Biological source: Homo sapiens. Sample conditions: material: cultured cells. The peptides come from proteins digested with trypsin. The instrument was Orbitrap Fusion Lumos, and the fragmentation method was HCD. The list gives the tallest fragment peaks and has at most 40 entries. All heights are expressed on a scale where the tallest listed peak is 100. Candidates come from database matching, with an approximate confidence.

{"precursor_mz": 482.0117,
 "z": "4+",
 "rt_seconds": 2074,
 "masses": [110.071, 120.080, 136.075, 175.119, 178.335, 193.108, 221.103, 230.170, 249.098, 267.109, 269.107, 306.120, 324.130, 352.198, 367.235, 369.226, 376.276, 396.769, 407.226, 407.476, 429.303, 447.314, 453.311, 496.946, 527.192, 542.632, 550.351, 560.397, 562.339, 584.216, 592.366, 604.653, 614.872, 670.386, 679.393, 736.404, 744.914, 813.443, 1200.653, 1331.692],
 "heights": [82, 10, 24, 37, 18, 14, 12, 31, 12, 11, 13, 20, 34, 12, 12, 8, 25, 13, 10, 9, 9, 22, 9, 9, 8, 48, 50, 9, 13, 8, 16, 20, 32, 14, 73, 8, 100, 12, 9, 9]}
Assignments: y1 +R at 175.119, y4 2+ +K[+229.1629]FI at 396.769, y5 2+ +I at 453.311, y7 2+ +HG at 550.351, y7 3+ at 367.235, y8 2+ +E at 614.872, y9 2+ +E at 679.393, y10 2+ +M at 744.914, y10 3+ at 496.946, y11 2+ +H at 813.443, y11 3+ at 542.632, y11 4+ at 407.226, y13 3+ +GE at 604.653, y9-H2O 2+ at 670.386, y10-NH3 2+ at 736.404, internal-EH-H2O at 249.098, internal-EH at 267.109, internal-HM at 269.107, internal-GEH-H2O at 306.120, internal-GEH at 324.130, internal-EHME at 527.192, Imm-H at 110.071, Imm-F at 120.080, intact tag at 230.170, y11 4+ isotope at 407.476
Leading candidate: IGEHMEEHGIK[+229.1629]FIR (0.99)
PTMs: a TMT 6/10/11-plex tag on K11
Calculated monoisotopic mass: 1924.0192 Da
Mass error: -0.8 ppm
Bonds covered: 9 of 13
Protein match: Thioredoxin reductase 1, cytoplasmic (TXNRD1, Q16881)
Location: 386-399
Taxon: Homo sapiens
Order not shown by the fragments: G2-E3, H8-G9, K11-I13